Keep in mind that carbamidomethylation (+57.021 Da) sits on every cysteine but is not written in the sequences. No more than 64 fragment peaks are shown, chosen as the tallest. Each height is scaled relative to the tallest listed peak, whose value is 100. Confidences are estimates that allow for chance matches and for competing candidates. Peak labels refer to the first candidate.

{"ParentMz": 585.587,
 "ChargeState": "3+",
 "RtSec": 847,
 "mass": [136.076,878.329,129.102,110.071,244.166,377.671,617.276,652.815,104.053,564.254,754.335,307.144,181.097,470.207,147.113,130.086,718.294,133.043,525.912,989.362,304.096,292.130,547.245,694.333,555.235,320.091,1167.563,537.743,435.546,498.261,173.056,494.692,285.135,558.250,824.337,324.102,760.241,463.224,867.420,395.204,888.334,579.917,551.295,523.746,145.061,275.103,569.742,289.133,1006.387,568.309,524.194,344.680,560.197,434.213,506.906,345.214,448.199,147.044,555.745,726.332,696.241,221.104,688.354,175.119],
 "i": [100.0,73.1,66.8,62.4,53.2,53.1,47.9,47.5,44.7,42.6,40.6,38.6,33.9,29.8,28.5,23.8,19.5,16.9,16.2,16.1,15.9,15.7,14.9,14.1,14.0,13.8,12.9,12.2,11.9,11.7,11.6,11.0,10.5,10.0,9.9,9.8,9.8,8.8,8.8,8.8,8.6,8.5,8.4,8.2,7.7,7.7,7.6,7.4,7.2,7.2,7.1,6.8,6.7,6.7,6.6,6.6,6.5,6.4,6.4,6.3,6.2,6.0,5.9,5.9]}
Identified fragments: 147.11: y1, 307.14: y2, 470.21: y3, 617.28: y4, 754.34: y5, 377.67: y5++, 867.42: y6, 434.21: y6++, 498.26: y7++, 1167.56: y9, 652.82: y10++, 726.33: y11++, 547.25: y13+++, 173.06: b2, 304.10: b3, 760.24: b7, 888.33: b8, 569.74: b10++, 129.10: y1-H2O, 130.09: y1-NH3, 289.13: y2-H2O, 694.33: y11-CH4SO++, 524.19: b5-CH4SO, 696.24: b7-CH4SO, 824.34: b8-CH4SO, 145.06: a2, 564.25: p-CH4SO+++, 579.92: p-NH3+++, 285.14: int(HF), 324.10: int(YC), 448.20: int(HFY), 104.05: immonium M, 110.07: immonium H, 133.04: immonium C(cam), 136.08: immonium Y
Proposed sequence: N[Deamidated]GMM[Oxidation]HGDKIHFYCK [leaning] / N[Deamidated]GM[Oxidation]MHGDKIHFYCK [doubtful]
Observed mass: 1753.739 Da

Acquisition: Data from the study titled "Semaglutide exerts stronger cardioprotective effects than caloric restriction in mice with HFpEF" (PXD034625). This sample is of Mus musculus origin. Recorded for this sample: material: blood plasma. The digestion used trypsin. Ion dissociation was performed by HCD.